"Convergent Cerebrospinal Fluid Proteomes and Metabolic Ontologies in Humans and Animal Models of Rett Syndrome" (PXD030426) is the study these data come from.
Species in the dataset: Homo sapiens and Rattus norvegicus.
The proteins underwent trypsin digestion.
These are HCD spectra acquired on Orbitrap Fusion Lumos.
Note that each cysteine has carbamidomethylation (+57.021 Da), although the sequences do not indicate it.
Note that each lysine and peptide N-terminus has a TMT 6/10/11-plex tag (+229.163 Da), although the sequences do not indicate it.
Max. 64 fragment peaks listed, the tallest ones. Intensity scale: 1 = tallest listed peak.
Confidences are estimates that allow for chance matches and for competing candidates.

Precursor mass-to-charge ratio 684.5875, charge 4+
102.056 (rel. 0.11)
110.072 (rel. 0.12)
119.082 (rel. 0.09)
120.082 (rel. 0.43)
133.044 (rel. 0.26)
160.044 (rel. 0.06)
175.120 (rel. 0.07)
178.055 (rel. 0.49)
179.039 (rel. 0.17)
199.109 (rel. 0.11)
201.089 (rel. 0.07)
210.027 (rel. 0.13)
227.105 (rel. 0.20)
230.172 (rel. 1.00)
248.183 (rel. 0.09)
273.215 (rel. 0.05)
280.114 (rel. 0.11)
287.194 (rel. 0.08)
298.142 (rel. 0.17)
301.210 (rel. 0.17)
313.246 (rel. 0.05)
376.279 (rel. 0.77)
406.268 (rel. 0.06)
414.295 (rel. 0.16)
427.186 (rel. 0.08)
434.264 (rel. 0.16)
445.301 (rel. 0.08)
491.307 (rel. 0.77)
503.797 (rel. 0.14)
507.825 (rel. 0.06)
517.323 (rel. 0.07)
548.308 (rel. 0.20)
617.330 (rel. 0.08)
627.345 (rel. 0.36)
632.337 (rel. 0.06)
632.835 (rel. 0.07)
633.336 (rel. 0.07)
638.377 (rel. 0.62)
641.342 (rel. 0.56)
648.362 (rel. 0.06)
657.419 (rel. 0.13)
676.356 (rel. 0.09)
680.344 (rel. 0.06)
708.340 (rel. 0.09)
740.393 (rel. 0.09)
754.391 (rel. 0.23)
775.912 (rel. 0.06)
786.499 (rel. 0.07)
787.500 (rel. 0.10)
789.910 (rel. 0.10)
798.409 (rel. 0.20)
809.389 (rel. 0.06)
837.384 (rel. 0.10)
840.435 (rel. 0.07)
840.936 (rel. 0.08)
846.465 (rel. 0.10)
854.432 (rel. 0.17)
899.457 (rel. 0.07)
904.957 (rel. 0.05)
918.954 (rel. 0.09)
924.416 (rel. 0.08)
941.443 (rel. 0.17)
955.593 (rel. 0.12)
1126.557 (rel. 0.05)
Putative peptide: GFNCESKPEAEETCFDK (prob. 0.99)
Mods: only the fixed ones; Calculated mass: 2734.3187 Da; Precursor error: +0.8 ppm; Share of listed intensity explained: 66%; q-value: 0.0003; Precursor neutral mass: 2734.321 Da; Order not fixed by the main ion series: P8-E9
Ions assigned:
- imm E, 102.056
- imm F, 120.082
- imm C(cam), 133.044
- PE-CO internal, 199.109
- EA internal, 201.089
- PE internal, 227.105
- cleaved tag, 230.172
- b1, 287.194
- PEA internal, 298.142
- y1, 376.279
- a2, 406.268
- PEAE internal, 427.186
- b2, 434.264
- SK internal, 445.301
- y2, 491.307
- b3, 548.308
- b7-H2O++, 632.337
- b7-NH3++, 632.835
- b7-NH3++ M+1, 633.336
- y3, 638.377
- b7++, 641.342
- a4, 680.344
- b4, 708.340
- b9++, 754.391
- b10++, 789.910
- y4, 798.409
- a5, 809.389
- b5, 837.384
- b11++, 854.432
- y5, 899.457
- b12++, 918.954
- b6, 924.416